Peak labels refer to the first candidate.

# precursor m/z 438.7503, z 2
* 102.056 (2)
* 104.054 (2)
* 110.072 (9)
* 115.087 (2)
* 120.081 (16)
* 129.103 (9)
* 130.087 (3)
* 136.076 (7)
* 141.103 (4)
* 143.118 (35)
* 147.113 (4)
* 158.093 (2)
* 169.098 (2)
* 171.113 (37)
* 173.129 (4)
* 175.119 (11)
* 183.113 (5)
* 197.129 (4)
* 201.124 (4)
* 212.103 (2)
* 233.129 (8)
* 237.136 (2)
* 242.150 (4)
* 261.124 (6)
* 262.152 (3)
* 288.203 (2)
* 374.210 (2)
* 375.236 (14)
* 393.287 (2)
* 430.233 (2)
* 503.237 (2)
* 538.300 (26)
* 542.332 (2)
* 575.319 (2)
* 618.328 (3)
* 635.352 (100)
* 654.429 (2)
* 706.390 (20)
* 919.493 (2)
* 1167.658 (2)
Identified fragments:
- immonium Y, 136.076
- a2, 143.118
- y1-NH3, 158.093
- b2, 171.113
- SL-CO internal, 173.129
- y1, 175.119
- SL-H2O internal, 183.113
- SL internal, 201.124
- YP-CO internal, 233.129
- b3, 242.150
- YP internal, 261.124
- LYP internal, 374.210
- y5-NH3, 618.328
- y5, 635.352
- y6, 706.390
Ranked matches:
- LGASLYPR (0.80)
- anything else (0.20)
Measured neutral mass: 875.486 Da

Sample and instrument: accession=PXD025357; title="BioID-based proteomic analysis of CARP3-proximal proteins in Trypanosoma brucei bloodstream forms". Sample organism: Trypanosoma brucei. The sample: material: cells; time: bloodstream form. Protease: trypsin. Instrument = Q Exactive. Fragments with a clear isotope pattern were recalculated as singly charged ions.